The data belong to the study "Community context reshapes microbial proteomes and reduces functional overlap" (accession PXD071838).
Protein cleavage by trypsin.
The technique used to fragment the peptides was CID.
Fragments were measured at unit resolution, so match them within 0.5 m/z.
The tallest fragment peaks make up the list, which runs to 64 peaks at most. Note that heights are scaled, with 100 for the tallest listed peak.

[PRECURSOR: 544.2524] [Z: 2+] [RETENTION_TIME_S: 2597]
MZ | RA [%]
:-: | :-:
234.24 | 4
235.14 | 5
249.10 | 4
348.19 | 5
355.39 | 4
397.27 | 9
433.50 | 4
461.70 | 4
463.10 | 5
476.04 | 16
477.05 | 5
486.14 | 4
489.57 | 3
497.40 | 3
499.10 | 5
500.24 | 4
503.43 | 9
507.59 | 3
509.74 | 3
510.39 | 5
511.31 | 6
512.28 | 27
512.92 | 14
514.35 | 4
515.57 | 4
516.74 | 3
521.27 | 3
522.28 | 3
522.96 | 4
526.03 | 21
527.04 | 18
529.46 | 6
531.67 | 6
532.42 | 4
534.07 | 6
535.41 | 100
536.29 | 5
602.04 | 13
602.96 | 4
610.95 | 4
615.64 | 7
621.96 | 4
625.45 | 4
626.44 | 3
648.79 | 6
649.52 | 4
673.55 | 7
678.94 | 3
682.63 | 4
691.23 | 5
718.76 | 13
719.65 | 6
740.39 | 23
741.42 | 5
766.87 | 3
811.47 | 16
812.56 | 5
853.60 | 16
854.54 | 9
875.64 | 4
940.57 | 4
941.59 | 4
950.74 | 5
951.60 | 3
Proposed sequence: M[Oxidation]SLDDLYSK
Estimated confidence: 99%
Alternative assignments: none found
Modifications: oxidation on M1; Calculated monoisotopic mass: 1086.4903 Da; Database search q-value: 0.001; From protein: Translation initiation factor IF-2 (infB, A0A1M6CDV7); Position in protein: 794-802; Protein's organism: Butyrivibrio fibrisolvens; Precursor neutral mass: 1086.490 Da; Residues the ladder does not order: S8-K9
Fragment matches:
| m/z | ion |
|---|---|
| 535.41 | parent-H2O^2 |
| 740.39 | y6 |
| 853.60 | y7 |
| 397.27 | y3 |
| 463.10 | b4 |
| 348.19 | b3 |
| 741.42 | y6+i |
| 235.14 | b2 |
| 510.39 | y4 |
| 691.23 | b6 |
| 625.45 | y5 |
| 940.57 | y8 |
| 234.24 | y2 |